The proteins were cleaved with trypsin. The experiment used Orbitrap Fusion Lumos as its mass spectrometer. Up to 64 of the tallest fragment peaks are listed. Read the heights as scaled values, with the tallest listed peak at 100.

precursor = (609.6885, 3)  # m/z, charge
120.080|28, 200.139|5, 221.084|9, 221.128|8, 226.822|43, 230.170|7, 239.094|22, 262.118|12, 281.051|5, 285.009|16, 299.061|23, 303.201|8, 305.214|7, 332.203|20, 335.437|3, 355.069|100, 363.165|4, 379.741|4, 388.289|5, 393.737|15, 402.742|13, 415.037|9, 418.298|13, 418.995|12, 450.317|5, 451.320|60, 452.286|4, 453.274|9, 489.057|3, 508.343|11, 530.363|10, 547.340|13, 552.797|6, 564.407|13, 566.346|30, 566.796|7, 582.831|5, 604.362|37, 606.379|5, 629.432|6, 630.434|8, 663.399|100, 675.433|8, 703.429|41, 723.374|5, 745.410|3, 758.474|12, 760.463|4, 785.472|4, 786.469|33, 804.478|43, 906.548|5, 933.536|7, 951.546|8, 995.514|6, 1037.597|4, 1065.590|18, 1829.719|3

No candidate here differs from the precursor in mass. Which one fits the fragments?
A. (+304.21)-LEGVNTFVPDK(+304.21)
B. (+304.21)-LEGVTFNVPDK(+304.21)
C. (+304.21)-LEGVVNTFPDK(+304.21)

B, which is (+304.21)-LEGVTFNVPDK(+304.21).

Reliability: near certain
Fragment annotation: 451.320 y1 | 566.346 y2 | 663.399 y3 | 332.203 y3 2+ | 418.298 b1 | 547.340 b2 | 604.362 b3 | 703.429 b4 | 804.478 b5 | 951.546 b6 | 1065.590 b7 | 786.469 b5-H2O | 933.536 b6-H2O | 675.433 a4 | 1037.597 a7 | 262.118 internal FN | 363.165 internal TFN | 120.080 immonium F | 305.214 tag ion